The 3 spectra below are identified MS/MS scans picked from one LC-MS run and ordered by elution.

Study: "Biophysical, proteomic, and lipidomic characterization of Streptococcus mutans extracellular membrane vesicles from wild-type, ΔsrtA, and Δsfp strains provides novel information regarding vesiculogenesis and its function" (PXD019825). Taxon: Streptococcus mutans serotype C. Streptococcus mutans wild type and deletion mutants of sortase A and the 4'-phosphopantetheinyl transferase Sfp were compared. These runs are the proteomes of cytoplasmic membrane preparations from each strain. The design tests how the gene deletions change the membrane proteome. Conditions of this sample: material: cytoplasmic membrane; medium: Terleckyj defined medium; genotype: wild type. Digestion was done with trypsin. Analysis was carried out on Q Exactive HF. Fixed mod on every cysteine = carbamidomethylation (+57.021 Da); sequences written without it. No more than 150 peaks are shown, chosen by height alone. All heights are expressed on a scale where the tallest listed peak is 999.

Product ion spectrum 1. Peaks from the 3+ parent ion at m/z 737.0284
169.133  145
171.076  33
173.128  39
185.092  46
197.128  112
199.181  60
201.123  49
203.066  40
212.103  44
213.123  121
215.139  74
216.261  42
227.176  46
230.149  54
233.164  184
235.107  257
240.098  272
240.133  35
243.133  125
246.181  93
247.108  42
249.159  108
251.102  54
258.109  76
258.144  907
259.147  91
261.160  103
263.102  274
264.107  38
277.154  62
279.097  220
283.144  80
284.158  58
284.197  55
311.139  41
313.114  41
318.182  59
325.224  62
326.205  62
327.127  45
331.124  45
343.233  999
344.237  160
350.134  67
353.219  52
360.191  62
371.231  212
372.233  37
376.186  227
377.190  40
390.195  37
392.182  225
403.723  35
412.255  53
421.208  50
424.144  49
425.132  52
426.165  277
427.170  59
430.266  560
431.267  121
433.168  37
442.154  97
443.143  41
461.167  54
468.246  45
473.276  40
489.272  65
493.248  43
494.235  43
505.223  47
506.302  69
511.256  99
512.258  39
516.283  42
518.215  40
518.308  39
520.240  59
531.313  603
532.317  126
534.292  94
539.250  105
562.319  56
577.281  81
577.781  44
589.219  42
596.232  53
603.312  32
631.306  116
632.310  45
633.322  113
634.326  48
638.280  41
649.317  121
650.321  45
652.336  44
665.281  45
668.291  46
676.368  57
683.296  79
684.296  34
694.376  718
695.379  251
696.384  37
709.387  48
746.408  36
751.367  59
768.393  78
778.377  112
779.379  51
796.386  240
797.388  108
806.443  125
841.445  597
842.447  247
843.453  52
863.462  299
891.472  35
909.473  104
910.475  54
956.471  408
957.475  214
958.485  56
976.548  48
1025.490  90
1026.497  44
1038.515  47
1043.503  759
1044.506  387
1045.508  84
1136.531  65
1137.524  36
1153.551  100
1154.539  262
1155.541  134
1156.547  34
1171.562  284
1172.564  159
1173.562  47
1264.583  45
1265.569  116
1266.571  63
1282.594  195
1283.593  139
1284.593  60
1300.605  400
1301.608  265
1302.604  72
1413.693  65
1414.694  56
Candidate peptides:
#1 SGLLYDFIEQSDFYTSPVK, probability 0.99
Share of listed intensity explained: 83% | Residues whose order the peaks leave open: S1-L3, V18-K19
Peak labels:
169.133 → internal PV-CO
185.092 → internal SP
197.128 → internal PV
199.181 → internal LL-CO
203.066 → internal SD
215.139 → internal IE-CO
227.176 → internal LL
230.149 → a3
233.164 → internal FI-CO
235.107 → internal DF-CO
240.098 → internal EQ-H2O
240.133 → b3-H2O
243.133 → internal IE
246.181 → y2
249.159 → internal LY-CO
251.102 → internal YD-CO
258.109 → internal EQ
258.144 → b3
259.147 → b3 M+1
261.160 → internal FI
263.102 → internal DF
264.107 → internal DF M+1
277.154 → internal LY
279.097 → internal YD
283.144 → internal FY-CO
284.158 → internal SPV
284.197 → internal GLL
311.139 → internal FY
313.114 → internal QSD-H2O
325.224 → y3-H2O
326.205 → y3-NH3
331.124 → internal QSD
343.233 → y3
344.237 → y3 M+1
350.134 → internal SDF
353.219 → b4-H2O
371.231 → b4
372.233 → b4 M+1
376.186 → internal DFI
377.190 → internal DFI M+1
392.182 → internal LYD
412.255 → y4-H2O
426.165 → internal YDF
427.170 → internal YDF M+1
430.266 → y4
431.267 → y4 M+1
516.283 → b5-H2O
531.313 → y5
532.317 → y5 M+1
534.292 → b5
539.250 → internal LYDF
577.281 → y10-H2O++
577.781 → y10-H2O++ M+1
631.306 → b6-H2O
632.310 → b6-H2O M+1
649.317 → b6
650.321 → b6 M+1
676.368 → y6-H2O
694.376 → y6
695.379 → y6 M+1
696.384 → y6 M+2
768.393 → a7
778.377 → b7-H2O
779.379 → b7-H2O M+1
796.386 → b7
797.388 → b7 M+1
841.445 → y7
842.447 → y7 M+1
843.453 → y7 M+2
909.473 → b8
910.475 → b8 M+1
956.471 → y8
957.475 → y8 M+1
958.485 → y8 M+2
1025.490 → y9-H2O
1026.497 → y9-H2O M+1
1038.515 → b9
1043.503 → y9
1044.506 → y9 M+1
1045.508 → y9 M+2
1153.551 → y10-H2O
1154.539 → y10-NH3
1155.541 → y10-NH3 M+1
1156.547 → y10-NH3 M+2
1171.562 → y10
1172.564 → y10 M+1
1173.562 → y10 M+2
1282.594 → y11-H2O
1283.593 → y11-H2O M+1
1284.593 → y11-H2O M+2
1300.605 → y11
1301.608 → y11 M+1
1302.604 → y11 M+2
1413.693 → y12
1414.694 → y12 M+1

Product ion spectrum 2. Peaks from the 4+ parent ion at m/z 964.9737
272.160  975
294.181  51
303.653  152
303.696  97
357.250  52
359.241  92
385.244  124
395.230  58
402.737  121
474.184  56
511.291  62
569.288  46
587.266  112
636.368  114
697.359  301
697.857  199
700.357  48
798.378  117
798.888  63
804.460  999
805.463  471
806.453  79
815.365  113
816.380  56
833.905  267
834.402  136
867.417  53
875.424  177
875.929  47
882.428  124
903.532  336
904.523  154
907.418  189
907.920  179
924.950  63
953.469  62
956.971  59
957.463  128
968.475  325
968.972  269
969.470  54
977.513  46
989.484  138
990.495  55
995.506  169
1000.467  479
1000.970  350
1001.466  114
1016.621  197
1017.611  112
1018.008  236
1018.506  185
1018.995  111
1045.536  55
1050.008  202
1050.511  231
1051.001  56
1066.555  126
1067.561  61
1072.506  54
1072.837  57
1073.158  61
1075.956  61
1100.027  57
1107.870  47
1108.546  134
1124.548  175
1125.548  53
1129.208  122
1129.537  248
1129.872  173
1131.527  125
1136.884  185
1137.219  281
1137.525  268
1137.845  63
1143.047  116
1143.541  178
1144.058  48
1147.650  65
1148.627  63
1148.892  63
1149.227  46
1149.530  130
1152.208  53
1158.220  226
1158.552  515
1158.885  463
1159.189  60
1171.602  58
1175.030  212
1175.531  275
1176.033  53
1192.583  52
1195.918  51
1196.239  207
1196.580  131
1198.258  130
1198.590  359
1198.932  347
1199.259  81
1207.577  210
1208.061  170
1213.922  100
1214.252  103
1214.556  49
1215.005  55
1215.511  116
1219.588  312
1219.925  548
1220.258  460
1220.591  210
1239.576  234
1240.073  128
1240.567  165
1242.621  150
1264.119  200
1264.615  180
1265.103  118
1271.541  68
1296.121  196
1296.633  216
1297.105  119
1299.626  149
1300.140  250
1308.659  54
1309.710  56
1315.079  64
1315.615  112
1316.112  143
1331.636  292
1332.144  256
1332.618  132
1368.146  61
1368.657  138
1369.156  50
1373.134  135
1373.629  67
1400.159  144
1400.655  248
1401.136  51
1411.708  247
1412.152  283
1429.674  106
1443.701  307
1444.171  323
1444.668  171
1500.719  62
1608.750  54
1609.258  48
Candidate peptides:
#1 TVALSGLDTLSHALESYVSVM[+15.9949]ASDFTRPWSMEAIR, probability 0.99
Share of listed intensity explained: 50% | Residues whose order the peaks leave open: T1-V2, G6-L7, D8-L10, E15-S16, S23-D24, F25-R27, P28-E32, A33-R35
Peak labels:
272.160 → b3
357.250 → a4
359.241 → y3
385.244 → b4
511.291 → b6-H2O
697.359 → y11++
697.857 → y11++ M+1
798.378 → y13++
833.905 → y14++
834.402 → y14++ M+1
875.424 → y15-CH4SO++
875.929 → y15-CH4SO++ M+1
907.418 → y15++
907.920 → y15++ M+1
924.950 → y16-CH4SO++
956.971 → y16++
968.475 → y17-CH4SO++
968.972 → y17-CH4SO++ M+1
969.470 → y17-CH4SO++ M+2
989.484 → y8
990.495 → y8 M+1
1000.467 → y17++
1000.970 → y17++ M+1
1001.466 → y17++ M+2
1018.008 → y18-CH4SO++
1018.506 → y18-CH4SO++ M+1
1050.008 → y18++
1050.511 → y18++ M+1
1072.506 → y28+++
1072.837 → y28+++ M+1
1129.208 → y30+++
1129.537 → y30+++ M+1
1129.872 → y30+++ M+2
1131.527 → y19++
1158.220 → y31+++
1158.552 → y31+++ M+1
1158.885 → y31+++ M+2
1195.918 → y32+++
1207.577 → y21-CH4SO++
1219.588 → y33+++
1219.925 → y33+++ M+1
1220.258 → y33+++ M+2
1220.591 → y33+++ M+3
1239.576 → y21++
1240.073 → y21++ M+1
1240.567 → y21++ M+2
1264.119 → y22-CH4SO++
1264.615 → y22-CH4SO++ M+1
1296.121 → y22++
1296.633 → y22++ M+1
1297.105 → b25-H2O++
1299.626 → y23-CH4SO++
1331.636 → y23++
1332.144 → y23++ M+1
1400.159 → y24++
1400.655 → y24++ M+1
1443.701 → y25++

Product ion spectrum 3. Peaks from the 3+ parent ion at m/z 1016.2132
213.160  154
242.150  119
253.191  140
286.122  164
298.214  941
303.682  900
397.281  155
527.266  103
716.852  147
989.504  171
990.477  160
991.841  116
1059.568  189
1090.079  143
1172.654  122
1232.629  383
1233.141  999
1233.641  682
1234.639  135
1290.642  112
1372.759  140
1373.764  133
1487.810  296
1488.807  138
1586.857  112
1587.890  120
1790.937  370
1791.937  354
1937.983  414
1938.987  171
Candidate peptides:
#1 AIIVADPGMLQFGFVDTVLAQLSLRDEK, probability 0.90
Share of listed intensity explained: 69% | Residues whose order the peaks leave open: A1-I3, A5-D6, P7-M9, L10-Q11, G13-F14, T17-V18, A20-K28
Peak labels:
298.214 → b3
397.281 → b4
1059.568 → y9
1090.079 → y19++
1172.654 → y10
1232.629 → y22++
1233.141 → y22++ M+1
1233.641 → y22++ M+2
1372.759 → y12
1373.764 → y12 M+1
1487.810 → y13
1488.807 → y13 M+1
1586.857 → y14
1790.937 → y16
1791.937 → y16 M+1
1937.983 → y17
1938.987 → y17 M+1